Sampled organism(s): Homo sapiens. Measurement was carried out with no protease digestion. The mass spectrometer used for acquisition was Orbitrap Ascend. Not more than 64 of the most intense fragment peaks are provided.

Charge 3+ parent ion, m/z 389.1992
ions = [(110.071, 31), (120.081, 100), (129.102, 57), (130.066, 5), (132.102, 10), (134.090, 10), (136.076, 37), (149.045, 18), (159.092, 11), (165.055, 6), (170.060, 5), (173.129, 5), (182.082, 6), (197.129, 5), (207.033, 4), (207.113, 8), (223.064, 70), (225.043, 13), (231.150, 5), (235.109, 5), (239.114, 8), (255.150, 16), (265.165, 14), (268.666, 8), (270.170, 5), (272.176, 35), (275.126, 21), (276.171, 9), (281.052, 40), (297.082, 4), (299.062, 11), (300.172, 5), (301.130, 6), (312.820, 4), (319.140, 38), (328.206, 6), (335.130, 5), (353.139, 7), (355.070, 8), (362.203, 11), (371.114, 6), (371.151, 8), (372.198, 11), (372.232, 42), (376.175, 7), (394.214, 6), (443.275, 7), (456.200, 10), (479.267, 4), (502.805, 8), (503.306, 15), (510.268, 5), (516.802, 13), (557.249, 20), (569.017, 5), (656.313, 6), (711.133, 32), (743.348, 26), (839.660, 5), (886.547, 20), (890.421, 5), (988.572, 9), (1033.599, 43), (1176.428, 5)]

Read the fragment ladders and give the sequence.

The precursor has m/z 389.1992 and charge 3+, which gives a neutral mass of 1164.576 Da.

With water plus a proton (19.018) as the starting point, the y ladder from the C-terminus reads:
y1 182.082: +163.064 = Y
y2 319.140: +137.058 = H
y3 456.200: +137.060 = H
y4 557.249: +101.049 = T
y5 656.313: +99.064 = V
y6 743.348: +87.035 = S
y7 890.421: +147.073 = F
Last y ion to MH+: 275.16 = a gap consistent with F + K

b ions read from the N-terminal end; the starting point is a proton (1.007):
b2 276.171: +275.164 = a gap consistent with F + K
b4 510.268: +234.097 = a gap consistent with A + Y, or F + S, or H + P

Result: [275.164]FSVTHHY, incomplete where a mass is shown.

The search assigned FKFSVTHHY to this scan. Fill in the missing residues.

275.164 Da is FK, whose residues add up to 275.163.
The peptide's calculated mass is 1164.572 Da.

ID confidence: very high, 99%
Peak assignments:
110.071  immonium H
120.081  immonium F
136.076  immonium Y
182.082  y(1)
276.171  b(2)
301.130  y(2)-H2O
319.140  y(2)
376.175  int(THH)
456.200  y(3)
510.268  b(4)
557.249  y(4)
656.313  y(5)
743.348  y(6)
890.421  y(7)